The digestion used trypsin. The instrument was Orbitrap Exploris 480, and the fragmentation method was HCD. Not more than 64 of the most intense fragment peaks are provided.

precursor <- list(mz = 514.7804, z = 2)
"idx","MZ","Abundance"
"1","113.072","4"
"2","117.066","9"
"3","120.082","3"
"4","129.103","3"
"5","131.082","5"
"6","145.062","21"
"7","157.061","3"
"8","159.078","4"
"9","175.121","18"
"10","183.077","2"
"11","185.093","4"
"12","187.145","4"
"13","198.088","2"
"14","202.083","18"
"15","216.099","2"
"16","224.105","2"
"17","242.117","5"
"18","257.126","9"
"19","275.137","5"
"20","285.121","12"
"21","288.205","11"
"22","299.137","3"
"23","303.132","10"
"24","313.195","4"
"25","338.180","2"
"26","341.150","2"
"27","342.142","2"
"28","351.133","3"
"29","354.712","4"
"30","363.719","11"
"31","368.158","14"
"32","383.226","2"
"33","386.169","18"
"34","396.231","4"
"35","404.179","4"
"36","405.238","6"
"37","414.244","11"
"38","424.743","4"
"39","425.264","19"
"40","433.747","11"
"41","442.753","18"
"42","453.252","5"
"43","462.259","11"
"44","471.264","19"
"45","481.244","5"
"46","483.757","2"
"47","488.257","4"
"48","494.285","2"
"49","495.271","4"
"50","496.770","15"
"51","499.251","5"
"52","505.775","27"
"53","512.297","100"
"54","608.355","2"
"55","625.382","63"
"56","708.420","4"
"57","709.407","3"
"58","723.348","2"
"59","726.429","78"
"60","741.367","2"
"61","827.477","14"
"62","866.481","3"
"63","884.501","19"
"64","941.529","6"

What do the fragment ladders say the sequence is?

Precursor record: m/z 514.7804 | charge 2+ | neutral mass 1027.546 Da.

The y series is read from the C-terminus and starts from water plus a proton (19.018):
y1 175.121: +156.103 = R
y2 288.205: +113.084 = L/I
y3 425.264: +137.059 = H
y4 512.297: +87.033 = S
y5 625.382: +113.085 = L/I
y6 726.429: +101.047 = T
y7 827.477: +101.048 = T
y8 884.501: +57.024 = G
y9 941.529: +57.028 = G
How far from the last y ion to MH+? 87.02 = S

We read the b series from the N-terminus, starting from a proton (1.007):
b2 145.062: +144.055 = a gap, perhaps G + S
b3 202.083: +57.021 = G
b4 303.132: +101.049 = T
b5 404.179: +101.047 = T

matched_peptide = SGGTTISHLR; calculated_mass = 1027.541 Da. These steps cannot tell L from I.

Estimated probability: 0.99
Fragment ions: y4 = 512.30, y6 = 726.43, y5 = 625.38, p-H2O^2 = 505.78, b2 = 145.06, y3 = 425.26, y9^2 = 471.26, y8 = 884.50, b5-H2O = 386.17, b3 = 202.08, y8^2 = 442.75, y1 = 175.12, y7 = 827.48, b4-H2O = 285.12, y2 = 288.21, y8-H2O^2 = 433.75, y7^2 = 414.24, y9-H2O^2 = 462.26, y6^2 = 363.72, b4 = 303.13, a2 = 117.07, y7-H2O^2 = 405.24, y9 = 941.53, int GT-CO = 131.08, b6-H2O = 499.25, a4 = 275.14, b5 = 404.18, int GT = 159.08, y6-H2O^2 = 354.71, y5^2 = 313.20, y6-H2O = 708.42, y4-NH3 = 495.27, y6-NH3 = 709.41, y8-H2O = 866.48, int GGT-H2O = 198.09, int GGT = 216.10, b8-H2O = 723.35, y5-NH3 = 608.36, y4-H2O = 494.29